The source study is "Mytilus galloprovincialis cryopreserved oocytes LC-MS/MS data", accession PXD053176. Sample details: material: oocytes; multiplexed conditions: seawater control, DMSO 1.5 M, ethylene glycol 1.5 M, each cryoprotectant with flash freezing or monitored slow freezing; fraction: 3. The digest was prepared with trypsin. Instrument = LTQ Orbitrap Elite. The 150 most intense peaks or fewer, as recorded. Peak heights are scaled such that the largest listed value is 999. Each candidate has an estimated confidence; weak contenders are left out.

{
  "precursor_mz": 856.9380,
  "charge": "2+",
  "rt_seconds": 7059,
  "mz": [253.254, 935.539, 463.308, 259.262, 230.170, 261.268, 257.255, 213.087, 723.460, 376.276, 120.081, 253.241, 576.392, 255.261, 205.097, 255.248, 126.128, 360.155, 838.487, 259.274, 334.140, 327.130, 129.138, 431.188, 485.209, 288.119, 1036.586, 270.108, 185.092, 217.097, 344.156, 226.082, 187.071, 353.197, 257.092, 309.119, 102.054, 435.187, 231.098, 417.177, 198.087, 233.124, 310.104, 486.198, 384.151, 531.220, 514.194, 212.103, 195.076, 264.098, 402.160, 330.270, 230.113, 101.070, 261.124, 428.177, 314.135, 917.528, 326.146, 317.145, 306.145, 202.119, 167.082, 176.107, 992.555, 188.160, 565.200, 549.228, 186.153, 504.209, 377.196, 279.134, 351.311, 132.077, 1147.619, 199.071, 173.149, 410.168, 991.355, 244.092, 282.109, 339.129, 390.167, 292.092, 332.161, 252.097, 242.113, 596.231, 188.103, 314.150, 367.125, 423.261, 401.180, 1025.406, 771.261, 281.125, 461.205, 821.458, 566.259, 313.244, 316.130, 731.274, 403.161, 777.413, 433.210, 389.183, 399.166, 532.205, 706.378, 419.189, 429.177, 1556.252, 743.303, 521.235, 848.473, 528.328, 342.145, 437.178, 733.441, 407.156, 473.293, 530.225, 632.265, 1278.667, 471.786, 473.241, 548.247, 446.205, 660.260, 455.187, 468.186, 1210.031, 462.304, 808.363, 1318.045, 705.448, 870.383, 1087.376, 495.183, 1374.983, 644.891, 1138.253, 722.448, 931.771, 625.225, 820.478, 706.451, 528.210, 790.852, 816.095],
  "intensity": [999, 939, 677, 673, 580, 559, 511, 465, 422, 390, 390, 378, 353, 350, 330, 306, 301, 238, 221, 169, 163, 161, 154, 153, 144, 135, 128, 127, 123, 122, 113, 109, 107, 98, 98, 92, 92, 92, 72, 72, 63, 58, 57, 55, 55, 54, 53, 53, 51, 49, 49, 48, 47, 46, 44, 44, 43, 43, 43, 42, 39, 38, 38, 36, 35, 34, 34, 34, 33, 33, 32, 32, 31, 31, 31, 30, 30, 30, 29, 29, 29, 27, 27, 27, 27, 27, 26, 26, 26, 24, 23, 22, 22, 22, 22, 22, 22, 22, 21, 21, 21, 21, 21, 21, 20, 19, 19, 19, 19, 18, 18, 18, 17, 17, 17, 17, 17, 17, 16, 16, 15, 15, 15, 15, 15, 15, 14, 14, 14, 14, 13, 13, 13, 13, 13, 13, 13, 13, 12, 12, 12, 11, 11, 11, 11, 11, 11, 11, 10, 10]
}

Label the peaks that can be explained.
| m/z | ion |
|---|---|
| 376.276 | y1 +K[TMT6plex] |
| 463.308 | y2 +S |
| 576.392 | y3 +L |
| 723.460 | y4 +F |
| 838.487 | y5 +D |
| 935.539 | y6 +P |
| 1036.586 | y7 +T |
| 205.097 | b2 +FG |
| 334.140 | b3 +E |
| 435.187 | b4 +T |
| 549.228 | b5 +N |
| 705.448 | y4-H2O |
| 820.478 | y5-H2O |
| 821.458 | y5-NH3 |
| 917.528 | y6-H2O |
| 1147.619 | y8-NH3 |
| 316.130 | b3-H2O |
| 417.177 | b4-H2O |
| 531.220 | b5-H2O |
| 532.205 | b5-NH3 |
| 660.260 | b6-NH3 |
| 306.145 | a3 |
| 521.235 | a5 |
| 270.108 | internal GET-H2O |
| 288.119 | internal GET |
| 314.135 | internal TPD |
| 326.146 | internal TNQ-H2O |
| 344.156 | internal TNQ |
| 360.155 | internal PDF |
| 402.160 | internal GETN |
| 461.205 | internal TPDF |
| 473.241 | internal PDFL |
| 101.070 | imm. Q |
| 102.054 | imm. E |
| 120.081 | imm. F |
| 230.170 | whole tag |
| 126.128 | reporter ion |
| 129.138 | reporter ion |
| 403.161 | internal GETN M+1 |
| 706.451 | y4-H2O M+1 |

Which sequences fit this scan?
FGETNQTPDFLSK[TMT6plex] (99%)

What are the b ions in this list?
b2, b3, b4 and b5.

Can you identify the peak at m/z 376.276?
The signal at m/z 376.276 corresponds to y1, namely the last residue (K), charge 1+.